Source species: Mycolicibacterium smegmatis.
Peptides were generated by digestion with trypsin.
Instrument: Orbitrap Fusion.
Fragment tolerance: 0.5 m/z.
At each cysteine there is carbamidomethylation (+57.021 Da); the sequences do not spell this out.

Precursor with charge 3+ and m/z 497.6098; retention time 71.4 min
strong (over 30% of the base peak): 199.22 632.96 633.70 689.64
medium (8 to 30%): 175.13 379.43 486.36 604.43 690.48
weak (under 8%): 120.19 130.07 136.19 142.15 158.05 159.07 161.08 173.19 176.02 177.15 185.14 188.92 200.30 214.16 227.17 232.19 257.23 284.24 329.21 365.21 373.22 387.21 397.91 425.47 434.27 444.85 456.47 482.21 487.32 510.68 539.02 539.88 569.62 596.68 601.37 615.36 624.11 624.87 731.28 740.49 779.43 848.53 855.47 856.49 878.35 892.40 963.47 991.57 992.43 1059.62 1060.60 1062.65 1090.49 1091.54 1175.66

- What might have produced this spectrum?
  ILGMGFDRDVLVR
Reliability: 0.99

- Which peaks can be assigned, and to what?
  [(632.96, "y11++"), (689.64, "y12++"), (199.22, "a2"), (175.13, "y1"), (379.43, "y6++"), (486.36, "y4"), (604.43, "y10++"), (227.17, "b2"), (539.02, "y9++"), (601.37, "y5"), (284.24, "b3"), (487.32, "y4 isotope"), (158.05, "y1-NH3"), (120.19, "immonium F"), (855.47, "y7-NH3"), (740.49, "y6-NH3")]